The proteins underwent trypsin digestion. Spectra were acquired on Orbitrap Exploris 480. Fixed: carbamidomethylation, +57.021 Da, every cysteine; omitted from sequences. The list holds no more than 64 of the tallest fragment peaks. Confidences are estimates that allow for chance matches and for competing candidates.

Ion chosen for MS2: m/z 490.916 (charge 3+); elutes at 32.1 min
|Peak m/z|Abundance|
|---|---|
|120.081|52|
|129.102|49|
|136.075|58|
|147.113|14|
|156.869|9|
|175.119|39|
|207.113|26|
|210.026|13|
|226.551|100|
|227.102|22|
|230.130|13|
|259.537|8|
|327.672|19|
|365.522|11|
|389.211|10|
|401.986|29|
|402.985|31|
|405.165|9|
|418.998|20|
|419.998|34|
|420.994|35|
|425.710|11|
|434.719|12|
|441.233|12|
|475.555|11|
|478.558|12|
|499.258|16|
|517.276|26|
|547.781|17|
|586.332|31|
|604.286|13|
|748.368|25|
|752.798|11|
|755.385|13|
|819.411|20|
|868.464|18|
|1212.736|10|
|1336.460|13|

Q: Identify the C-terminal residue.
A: Residue: arginine (R).

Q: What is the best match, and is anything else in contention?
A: QFTPELTHQVDR
Match probability: 99%
Other candidates: -

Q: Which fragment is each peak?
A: y1+ +R (175.119), y3+ +VD (389.211), y4+ +Q (517.276), y5++ +H (327.672), y6+ +T (755.385), y7+ +L (868.464), y8++ +E (499.258), y9++ +P (547.781), int TPEL (441.233), imm. F (120.081)

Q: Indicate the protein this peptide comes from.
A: GB1/RHD3-type G domain-containing protein (SEY1, S8G2Q9, Fomitopsis schrenkii), residues 29 to 40.